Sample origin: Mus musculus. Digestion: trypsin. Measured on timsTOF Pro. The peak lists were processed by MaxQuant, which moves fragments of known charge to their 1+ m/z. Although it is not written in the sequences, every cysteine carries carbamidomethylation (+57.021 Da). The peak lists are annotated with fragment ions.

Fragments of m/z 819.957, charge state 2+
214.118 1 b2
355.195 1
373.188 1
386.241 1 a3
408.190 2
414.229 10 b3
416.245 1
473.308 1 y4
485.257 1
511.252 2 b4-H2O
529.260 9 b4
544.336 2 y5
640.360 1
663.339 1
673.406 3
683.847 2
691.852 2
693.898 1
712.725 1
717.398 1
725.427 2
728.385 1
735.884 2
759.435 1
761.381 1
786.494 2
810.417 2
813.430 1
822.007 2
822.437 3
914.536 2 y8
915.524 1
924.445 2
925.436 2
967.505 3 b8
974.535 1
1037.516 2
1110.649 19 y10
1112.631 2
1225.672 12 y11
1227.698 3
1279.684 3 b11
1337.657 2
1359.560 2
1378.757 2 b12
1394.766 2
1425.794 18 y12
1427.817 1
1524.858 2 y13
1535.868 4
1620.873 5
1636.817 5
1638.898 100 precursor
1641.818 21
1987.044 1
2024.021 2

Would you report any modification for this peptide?
Yes. To report: lactylation on K3.

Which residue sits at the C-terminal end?
Lysine [K].

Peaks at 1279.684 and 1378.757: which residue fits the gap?
A gap of 99.073 fits valine (V), residue mass 99.068.

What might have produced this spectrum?
#1 NVK[Lactyl]DPVEIQALVNK (0.90)